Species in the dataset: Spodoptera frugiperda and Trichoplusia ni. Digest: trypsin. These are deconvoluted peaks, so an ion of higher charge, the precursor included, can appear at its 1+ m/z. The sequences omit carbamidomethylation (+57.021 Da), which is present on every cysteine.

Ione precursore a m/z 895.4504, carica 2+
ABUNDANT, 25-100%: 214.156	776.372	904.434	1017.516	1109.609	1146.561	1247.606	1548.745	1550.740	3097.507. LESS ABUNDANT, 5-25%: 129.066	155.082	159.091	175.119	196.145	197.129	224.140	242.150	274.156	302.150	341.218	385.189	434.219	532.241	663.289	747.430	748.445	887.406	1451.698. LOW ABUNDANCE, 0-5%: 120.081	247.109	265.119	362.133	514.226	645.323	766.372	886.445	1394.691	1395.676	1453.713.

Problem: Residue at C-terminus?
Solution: Residue: arginine (R).

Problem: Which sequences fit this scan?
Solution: QIPGFTELQLNDQMR
Confidence: confident

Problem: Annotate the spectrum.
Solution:
| m/z | ion |
|---|---|
| 175.119 | y(1) |
| 434.219 | y(3) |
| 663.289 | y(5) |
| 776.372 | y(6) |
| 904.434 | y(7) |
| 1017.516 | y(8) |
| 1146.561 | y(9) |
| 1247.606 | y(10) |
| 1451.698 | y(12) |
| 1548.745 | y(13) |
| 242.150 | b(2) |
| 887.406 | y(7)-NH3 |
| 766.372 | y(13)-NH3++ |
| 224.140 | b(2)-H2O |
| 1109.609 | b(10)-H2O |
| 214.156 | a(2) |
| 886.445 | parent-H2O++ |
| 155.082 | internal PG |
| 302.150 | internal PGF |
| 532.241 | internal PGFTE |
| 645.323 | internal PGFTEL |
| 120.081 | imm. F |